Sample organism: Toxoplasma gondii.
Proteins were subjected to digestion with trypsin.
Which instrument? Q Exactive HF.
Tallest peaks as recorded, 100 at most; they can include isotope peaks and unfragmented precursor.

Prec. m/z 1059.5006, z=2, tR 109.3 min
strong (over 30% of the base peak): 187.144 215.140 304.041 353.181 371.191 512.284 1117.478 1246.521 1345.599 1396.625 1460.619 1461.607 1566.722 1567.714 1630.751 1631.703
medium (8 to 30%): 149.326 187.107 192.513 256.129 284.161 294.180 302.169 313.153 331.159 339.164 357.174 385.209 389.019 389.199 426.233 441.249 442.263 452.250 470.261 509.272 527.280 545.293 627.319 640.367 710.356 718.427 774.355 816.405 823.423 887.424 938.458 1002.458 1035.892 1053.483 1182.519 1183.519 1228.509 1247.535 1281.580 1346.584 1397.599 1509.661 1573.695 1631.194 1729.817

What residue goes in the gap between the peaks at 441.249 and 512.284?
Gap of 71.035 observed, consistent with residue mass 71.037 for alanine (A).

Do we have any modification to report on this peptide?
Yep: oxidation on M14.

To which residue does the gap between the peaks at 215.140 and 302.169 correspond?
gap=87.029; residue=serine (S); residue mass=87.032

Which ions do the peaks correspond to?
y12 1460.619, y14 1630.751, a2 187.144, y14-CH4SO 1566.722, y12-CH4SO 1396.625, b2 215.140, y10 1246.521, y4 512.284, y9 1117.478, b4-H2O 371.191, y14-CH4SO iso1 1567.714, y11 1345.599, b5-H2O 470.261, y6 774.355, y8 1002.458, b3 302.169, y3 441.249, b6-H2O 527.280, y10 iso1 1247.535, y2 294.180, y9-CH4SO 1053.483, y15 1729.817, y10-H2O 1228.509, y5 627.319, internal VGID 385.209, b4 389.199, internal SSVG 331.159, y13 1573.695, y8-CH4SO 938.458, b7-H2O 640.367, internal SV 187.107, y7 887.424, b3-H2O 284.161, b6 545.293

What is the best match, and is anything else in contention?
TLSSVGIDVEDDIM[Oxidation]DAFFK
Probability correct: 0.99
Competing matches: none found

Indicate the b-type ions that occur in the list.
b2, b3, b4 and b6.